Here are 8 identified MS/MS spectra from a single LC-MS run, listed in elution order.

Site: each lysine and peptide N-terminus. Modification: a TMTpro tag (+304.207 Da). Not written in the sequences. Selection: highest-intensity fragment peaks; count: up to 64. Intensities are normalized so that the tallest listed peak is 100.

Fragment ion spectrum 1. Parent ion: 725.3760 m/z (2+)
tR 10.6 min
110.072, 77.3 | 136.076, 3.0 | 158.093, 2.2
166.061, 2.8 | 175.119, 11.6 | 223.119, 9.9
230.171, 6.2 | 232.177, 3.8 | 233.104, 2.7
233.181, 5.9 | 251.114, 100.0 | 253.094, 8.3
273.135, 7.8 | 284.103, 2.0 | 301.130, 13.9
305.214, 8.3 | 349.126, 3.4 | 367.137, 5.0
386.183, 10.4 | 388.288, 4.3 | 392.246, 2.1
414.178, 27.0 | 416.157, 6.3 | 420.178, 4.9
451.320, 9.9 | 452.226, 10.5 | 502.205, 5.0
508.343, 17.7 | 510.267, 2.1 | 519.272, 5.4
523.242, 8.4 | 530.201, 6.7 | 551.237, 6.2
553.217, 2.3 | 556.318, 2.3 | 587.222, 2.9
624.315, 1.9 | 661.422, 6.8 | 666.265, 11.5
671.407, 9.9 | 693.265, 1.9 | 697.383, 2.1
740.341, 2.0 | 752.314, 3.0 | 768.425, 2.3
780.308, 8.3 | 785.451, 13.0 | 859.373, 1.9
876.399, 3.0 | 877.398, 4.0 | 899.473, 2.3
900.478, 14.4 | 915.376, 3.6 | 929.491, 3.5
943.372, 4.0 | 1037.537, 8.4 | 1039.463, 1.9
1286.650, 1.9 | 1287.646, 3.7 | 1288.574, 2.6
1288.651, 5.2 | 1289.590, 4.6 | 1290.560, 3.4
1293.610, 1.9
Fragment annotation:
175.119  y1
452.226  y3
556.318  b3
158.093  y1-NH3
877.398  y7-NH3
110.072  immonium H
136.076  immonium Y
305.214  tag ion
ID: GGHVEVDNYR - 0.90
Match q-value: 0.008; Observed mass: 1448.737 Da

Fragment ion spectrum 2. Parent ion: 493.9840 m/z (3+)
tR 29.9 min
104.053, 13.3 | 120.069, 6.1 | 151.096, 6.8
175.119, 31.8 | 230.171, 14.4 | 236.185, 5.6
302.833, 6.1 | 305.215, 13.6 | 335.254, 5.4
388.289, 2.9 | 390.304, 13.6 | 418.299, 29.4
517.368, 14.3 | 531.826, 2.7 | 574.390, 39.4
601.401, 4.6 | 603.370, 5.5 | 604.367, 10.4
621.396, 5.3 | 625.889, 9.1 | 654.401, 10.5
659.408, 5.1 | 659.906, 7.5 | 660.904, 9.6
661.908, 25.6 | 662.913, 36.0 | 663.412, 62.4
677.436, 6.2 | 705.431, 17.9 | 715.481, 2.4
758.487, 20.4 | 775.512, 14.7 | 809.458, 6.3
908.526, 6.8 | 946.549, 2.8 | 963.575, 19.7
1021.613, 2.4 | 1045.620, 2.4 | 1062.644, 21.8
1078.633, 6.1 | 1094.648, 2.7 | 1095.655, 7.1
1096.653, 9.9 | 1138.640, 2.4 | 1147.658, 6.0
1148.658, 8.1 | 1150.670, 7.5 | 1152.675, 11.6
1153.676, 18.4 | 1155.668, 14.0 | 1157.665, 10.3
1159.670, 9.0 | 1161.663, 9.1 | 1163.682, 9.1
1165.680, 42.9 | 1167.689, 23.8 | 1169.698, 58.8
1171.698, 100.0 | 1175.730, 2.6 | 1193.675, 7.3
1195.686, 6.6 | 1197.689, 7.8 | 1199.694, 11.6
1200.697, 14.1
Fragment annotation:
175.119  y1
775.512  y4
963.575  y6
1062.644  y7
531.826  y7^2
418.299  b1
517.368  b2
574.390  b3
705.431  b4
758.487  y4-NH3
946.549  y6-NH3
1045.620  y7-NH3
390.304  a1
677.436  a4
601.401  int PAK
104.053  immonium M
305.215  tag ion
ID: LVGMPAKR - 0.98
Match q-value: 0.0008; Observed mass: 1478.930 Da

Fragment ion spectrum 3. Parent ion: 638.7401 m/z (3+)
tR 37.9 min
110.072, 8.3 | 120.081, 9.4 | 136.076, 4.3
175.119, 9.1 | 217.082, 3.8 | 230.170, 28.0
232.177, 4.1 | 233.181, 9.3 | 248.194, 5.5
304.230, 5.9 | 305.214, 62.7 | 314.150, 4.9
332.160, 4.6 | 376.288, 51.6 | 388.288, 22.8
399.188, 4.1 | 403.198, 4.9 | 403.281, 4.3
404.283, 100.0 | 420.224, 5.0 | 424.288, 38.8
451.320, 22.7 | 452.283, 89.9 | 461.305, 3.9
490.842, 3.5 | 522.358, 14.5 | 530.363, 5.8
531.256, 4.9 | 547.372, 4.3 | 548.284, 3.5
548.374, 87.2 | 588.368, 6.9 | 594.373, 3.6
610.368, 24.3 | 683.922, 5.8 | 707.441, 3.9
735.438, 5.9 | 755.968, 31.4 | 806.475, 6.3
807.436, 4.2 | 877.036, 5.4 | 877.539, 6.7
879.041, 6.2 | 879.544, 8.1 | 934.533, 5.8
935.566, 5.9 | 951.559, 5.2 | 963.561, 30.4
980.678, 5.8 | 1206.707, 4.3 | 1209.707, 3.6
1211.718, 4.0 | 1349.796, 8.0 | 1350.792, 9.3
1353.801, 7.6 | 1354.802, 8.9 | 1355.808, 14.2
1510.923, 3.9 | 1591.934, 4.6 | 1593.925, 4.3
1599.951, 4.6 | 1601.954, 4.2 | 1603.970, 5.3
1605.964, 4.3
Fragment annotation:
451.320  y1
548.374  y2
980.678  y3
490.842  y3^2
707.441  y7^2
1510.923  y8
755.968  y8^2
404.283  b1
588.368  b3
735.438  b4
806.475  b5
934.533  b6
683.922  b7^2
530.363  y2-H2O
376.288  a1
314.150  int PSF-H2O
332.160  int PSF
403.198  int PSFA
531.256  int PSFAQ
963.561  int PSFAQK
120.081  immonium F
305.214  tag ion
ID: VPSFAQKPK - 0.99
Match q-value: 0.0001; Observed mass: 1913.198 Da

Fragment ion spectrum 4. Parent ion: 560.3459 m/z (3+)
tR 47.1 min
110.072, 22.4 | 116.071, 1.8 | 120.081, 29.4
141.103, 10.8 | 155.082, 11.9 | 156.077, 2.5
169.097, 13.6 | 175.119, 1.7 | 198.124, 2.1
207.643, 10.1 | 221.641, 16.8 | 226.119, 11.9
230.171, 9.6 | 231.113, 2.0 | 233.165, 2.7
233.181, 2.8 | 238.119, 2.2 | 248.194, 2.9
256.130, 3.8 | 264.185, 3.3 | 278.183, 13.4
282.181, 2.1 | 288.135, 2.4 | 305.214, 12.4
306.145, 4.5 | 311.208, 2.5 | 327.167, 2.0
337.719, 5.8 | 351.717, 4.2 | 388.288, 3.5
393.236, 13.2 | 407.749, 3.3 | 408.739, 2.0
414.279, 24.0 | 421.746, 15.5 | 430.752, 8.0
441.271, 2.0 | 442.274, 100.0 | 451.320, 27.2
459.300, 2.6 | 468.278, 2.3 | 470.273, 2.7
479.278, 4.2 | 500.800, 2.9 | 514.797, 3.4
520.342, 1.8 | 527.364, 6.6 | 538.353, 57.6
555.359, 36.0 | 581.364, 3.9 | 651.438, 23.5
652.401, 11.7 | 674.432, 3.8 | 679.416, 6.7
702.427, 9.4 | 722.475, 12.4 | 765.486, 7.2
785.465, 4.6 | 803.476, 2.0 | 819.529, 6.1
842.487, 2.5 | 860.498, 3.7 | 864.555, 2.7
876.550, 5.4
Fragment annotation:
451.320  y1
538.353  y2
651.438  y3
722.475  y4
819.529  y5
876.550  y6
442.274  b1
221.641  b1^2
555.359  b2
278.183  b2^2
702.427  b3
351.717  b3^2
803.476  b4
860.498  b5
430.752  b5^2
479.278  b6^2
514.797  b7^2
520.342  y2-H2O
785.465  b4-H2O
393.236  b4-H2O^2
842.487  b5-H2O
421.746  b5-H2O^2
470.273  b6-H2O^2
414.279  a1
527.364  a2
674.432  a3
141.103  int PA-CO
155.082  int GP
169.097  int PA
226.119  int GPA
238.119  int TGP-H2O
256.130  int TGP
282.181  int PAL
288.135  int FTG-H2O
306.145  int FTG
327.167  int TGPA
110.072  immonium H
120.081  immonium F
305.214  tag ion
ID: HLFTGPALSK - 0.99
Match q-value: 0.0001; Observed mass: 1678.016 Da

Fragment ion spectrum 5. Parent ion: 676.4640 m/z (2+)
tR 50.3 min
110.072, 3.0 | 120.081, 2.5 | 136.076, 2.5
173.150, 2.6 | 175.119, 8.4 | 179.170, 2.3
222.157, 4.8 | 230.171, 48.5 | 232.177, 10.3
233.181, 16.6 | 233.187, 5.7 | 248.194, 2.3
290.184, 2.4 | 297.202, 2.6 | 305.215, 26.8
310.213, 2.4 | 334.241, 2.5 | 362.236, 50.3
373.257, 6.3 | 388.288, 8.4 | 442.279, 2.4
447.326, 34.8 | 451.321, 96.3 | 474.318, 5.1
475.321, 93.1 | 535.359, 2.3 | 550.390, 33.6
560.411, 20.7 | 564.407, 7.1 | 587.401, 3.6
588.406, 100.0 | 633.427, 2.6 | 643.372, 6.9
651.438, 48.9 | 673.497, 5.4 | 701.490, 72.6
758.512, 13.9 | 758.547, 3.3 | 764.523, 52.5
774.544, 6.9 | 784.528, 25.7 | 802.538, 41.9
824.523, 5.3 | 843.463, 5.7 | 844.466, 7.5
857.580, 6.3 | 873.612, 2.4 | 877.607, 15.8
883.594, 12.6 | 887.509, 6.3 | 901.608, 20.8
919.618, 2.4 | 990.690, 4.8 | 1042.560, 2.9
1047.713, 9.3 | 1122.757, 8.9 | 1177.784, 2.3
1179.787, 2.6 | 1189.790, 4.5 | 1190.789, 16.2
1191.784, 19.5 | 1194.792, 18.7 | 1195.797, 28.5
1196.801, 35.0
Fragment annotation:
451.321  y1
550.390  y2
651.438  y3
764.523  y4
877.607  y5
990.690  y6
362.236  b1
475.321  b2
588.406  b3
701.490  b4
802.538  b5
901.608  b6
633.427  y3-H2O
784.528  b5-H2O
883.594  b6-H2O
334.241  a1
447.326  a2
560.411  a3
673.497  a4
774.544  a5
873.612  a6
305.215  tag ion
ID: GLILTVK - 0.99
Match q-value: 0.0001; Observed mass: 1350.913 Da

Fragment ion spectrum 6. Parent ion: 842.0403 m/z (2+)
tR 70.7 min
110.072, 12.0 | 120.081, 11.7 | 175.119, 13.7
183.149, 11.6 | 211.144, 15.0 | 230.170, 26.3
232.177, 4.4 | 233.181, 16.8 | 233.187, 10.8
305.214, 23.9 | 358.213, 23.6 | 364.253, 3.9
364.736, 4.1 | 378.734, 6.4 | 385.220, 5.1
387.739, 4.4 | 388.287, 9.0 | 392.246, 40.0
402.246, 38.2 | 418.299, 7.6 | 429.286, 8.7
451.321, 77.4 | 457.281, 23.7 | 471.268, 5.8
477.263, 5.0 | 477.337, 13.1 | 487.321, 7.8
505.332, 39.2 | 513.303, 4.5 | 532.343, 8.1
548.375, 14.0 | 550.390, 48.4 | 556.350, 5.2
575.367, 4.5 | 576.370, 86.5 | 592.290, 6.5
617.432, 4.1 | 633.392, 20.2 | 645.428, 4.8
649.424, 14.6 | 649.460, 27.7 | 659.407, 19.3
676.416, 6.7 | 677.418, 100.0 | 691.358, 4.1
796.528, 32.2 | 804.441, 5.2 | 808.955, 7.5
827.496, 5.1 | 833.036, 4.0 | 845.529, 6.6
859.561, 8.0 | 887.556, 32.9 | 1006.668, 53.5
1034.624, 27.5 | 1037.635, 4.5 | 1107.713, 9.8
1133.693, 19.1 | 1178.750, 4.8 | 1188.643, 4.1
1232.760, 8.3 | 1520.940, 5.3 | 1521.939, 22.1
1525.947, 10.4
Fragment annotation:
451.321  y1
550.390  y2
649.460  y3
796.528  y4
1006.668  y6
1107.713  y7
1178.750  y8
392.246  b1
505.332  b2
576.370  b3
677.418  b4
887.556  b6
1034.624  b7
1133.693  b8
1232.760  b9
487.321  b2-H2O
659.407  b4-H2O
364.253  a1
477.337  a2
548.375  a3
649.424  a4
859.561  a6
833.036  p-H2O^2
183.149  int PI-CO
211.144  int PI
358.213  int PIF
457.281  int PIFV
556.350  int PIFVV
120.081  immonium F
305.214  tag ion
ID: SLATPIFVVK - 0.99
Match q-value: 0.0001; Observed mass: 1682.066 Da

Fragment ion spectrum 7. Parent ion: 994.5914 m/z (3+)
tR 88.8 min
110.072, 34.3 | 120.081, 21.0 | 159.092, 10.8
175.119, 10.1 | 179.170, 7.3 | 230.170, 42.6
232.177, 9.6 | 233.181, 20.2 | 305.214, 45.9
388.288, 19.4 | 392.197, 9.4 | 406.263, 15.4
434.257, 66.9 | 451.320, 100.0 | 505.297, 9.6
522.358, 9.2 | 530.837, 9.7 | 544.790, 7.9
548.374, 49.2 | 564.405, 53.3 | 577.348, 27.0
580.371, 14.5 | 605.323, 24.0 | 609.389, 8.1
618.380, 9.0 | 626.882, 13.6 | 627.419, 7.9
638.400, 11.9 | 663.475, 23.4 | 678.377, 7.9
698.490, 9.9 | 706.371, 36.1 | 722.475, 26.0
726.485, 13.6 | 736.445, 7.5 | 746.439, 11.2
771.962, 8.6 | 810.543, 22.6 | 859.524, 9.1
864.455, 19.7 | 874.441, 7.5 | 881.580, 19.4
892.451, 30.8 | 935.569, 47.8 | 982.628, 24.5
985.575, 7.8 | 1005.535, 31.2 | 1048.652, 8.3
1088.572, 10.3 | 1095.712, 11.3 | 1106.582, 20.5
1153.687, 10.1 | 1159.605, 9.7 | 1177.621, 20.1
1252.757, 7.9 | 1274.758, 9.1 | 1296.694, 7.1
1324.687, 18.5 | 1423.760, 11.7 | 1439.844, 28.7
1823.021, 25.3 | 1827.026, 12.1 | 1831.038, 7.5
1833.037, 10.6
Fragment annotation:
175.119  y1
638.400  y6
935.569  y9
1048.652  y10
1439.844  y13
1823.021  y17
1274.758  y21^2
434.257  b1
530.837  b4^2
580.371  b5^2
736.445  b8^2
771.962  b9^2
406.263  a1
392.197  int PFF
627.419  int PPK
726.485  int PPKV
120.081  immonium F
305.214  tag ion
ID: EPPKVPQSAPFFIPTVPGLVPR - 0.90
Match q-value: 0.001; Observed mass: 2980.752 Da
Likely co-fragmented peptide: EGNTWLTAFVLK, charge 2, m/z 994.08; its peaks: y1 451.320, y2 564.405, b3 605.323, y3 663.475, b4 706.371, y4 810.543, y5 881.580, b5 892.451, y6 982.628, b6 1005.535, y7 1095.712, b7 1106.582, b8 1177.621, b9 1324.687, b10 1423.760

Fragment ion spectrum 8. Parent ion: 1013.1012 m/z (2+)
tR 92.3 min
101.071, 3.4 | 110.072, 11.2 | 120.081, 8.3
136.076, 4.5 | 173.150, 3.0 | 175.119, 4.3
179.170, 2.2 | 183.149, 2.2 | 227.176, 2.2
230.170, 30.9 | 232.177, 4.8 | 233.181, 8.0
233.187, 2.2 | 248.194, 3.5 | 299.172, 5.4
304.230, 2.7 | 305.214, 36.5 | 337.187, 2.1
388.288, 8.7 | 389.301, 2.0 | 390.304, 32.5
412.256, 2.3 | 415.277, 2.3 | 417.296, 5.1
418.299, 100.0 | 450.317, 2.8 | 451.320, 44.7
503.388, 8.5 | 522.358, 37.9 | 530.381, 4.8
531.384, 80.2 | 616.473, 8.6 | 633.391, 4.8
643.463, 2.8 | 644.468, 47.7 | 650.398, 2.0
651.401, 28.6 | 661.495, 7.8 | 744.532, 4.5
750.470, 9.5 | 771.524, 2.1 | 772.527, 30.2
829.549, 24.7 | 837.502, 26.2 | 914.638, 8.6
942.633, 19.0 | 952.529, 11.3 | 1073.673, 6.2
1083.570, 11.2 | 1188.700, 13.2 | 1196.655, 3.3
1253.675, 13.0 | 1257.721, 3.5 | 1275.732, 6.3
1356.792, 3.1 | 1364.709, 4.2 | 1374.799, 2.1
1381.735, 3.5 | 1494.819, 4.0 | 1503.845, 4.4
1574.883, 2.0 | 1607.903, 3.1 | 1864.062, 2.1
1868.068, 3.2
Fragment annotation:
451.320  y1
522.358  y2
651.401  y3
750.470  y4
837.502  y5
952.529  y6
1083.570  y7
1196.655  y8
1253.675  y9
1381.735  y10
1494.819  y11
1607.903  y12
418.299  b1
531.384  b2
644.468  b3
772.527  b4
829.549  b5
942.633  b6
1073.673  b7
1188.700  b8
1275.732  b9
1374.799  b10
1503.845  b11
1574.883  b12
633.391  y3-H2O
1364.709  y10-NH3
1257.721  b9-H2O
1356.792  b10-H2O
390.304  a1
503.388  a2
616.473  a3
744.532  a4
914.638  a6
227.176  int LL
299.172  int LQG
412.256  int LLQG
101.071  immonium Q
305.214  tag ion
ID: LLLQGLMDSVEAK - 0.99
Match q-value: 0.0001; Observed mass: 2024.188 Da

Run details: The origin of the sample is Mus musculus. The study examines how protein solubility changes in mouse liver with age, profiling soluble and insoluble (insolubilome) protein fractions. Liver tissue fractions from mice of different ages were TMT 18-plex labelled, pooled and fractionated, so each run holds all conditions. Liver fractions run on short gels, in-gel trypsin digestion, TMT 18-plex labelling, pooled, basic pH reverse-phase offline fractionation, nano C18 acidic LC-MS/MS (90 min) in data-dependent HCD mode. Sample details: run type: fraction series; material: liver; fraction: 15. Peptides were produced with trypsin as the protease. The spectra come from Orbitrap Exploris 480, and fragmentation was by HCD.